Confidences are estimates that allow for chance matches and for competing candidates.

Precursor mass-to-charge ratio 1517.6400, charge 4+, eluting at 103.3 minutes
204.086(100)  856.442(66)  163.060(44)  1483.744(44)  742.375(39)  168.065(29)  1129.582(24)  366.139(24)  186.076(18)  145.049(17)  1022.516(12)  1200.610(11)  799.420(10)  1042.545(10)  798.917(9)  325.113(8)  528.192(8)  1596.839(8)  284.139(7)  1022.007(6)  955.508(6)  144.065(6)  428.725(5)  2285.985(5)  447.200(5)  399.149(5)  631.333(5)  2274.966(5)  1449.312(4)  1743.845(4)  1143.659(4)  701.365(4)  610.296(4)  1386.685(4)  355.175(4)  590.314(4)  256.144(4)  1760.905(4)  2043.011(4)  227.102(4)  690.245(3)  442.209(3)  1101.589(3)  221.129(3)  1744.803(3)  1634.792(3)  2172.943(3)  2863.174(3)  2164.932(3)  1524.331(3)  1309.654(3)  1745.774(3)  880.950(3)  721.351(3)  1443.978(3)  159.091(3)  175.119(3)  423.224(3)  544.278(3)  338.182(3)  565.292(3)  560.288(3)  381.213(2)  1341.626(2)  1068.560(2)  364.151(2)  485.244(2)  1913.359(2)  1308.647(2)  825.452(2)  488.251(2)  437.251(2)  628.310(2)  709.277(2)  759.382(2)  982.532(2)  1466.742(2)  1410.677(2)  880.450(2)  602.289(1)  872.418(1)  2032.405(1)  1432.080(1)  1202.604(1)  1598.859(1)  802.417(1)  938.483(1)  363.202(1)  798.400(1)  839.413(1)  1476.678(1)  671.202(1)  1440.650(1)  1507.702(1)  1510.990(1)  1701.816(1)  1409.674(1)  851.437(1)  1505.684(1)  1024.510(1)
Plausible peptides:
- TPNRSVSSNVASVSPIPAGSK carrying about 4012 Da of N-glycan of unsettled composition (90%)
Precursor neutral mass: 6066.531 Da
Explained peaks:
- 144.065: oxonium HexNAc fragment
- 168.065: oxonium HexNAc-2H2O
- 186.076: oxonium HexNAc-H2O
- 204.086: oxonium HexNAc
- 221.129: y5-H2O²⁺
- 366.139: oxonium HexHexNAc
- 528.192: oxonium Hex2HexNAc
- 565.292: Y1⁴⁺
- 742.375: b7
- 798.917: b16²⁺
- 799.420: b16²⁺ isotope
- 1024.510: b10-H2O
- 1042.545: b10
- 1129.582: Y1²⁺
- 1200.610: b12
- 1202.604: Y1+Fuc²⁺
- 1386.685: b14
- 1466.742: b15-NH3
- 1483.744: b15
- 1596.839: b16

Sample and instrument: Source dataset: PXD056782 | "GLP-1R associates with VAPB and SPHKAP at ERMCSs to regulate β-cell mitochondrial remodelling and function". Sample organism: Rattus norvegicus. The study asks how the activated GLP-1 receptor in pancreatic beta cells links to mitochondrial remodelling. Anti-FLAG co-immunoprecipitates from rat INS-1 832/3 cells stably expressing SNAP/FLAG-tagged human GLP-1R were analysed by label-free LC-MS/MS to define receptor interactors under vehicle versus brief agonist stimulation. Recorded for this sample: material: beta cell line (insulinoma cells); extract: anti-FLAG co-immunoprecipitate, on-bead tryptic digest. The proteins were cleaved with trypsin. Peptides were fragmented with HCD and the spectra were recorded on Q Exactive.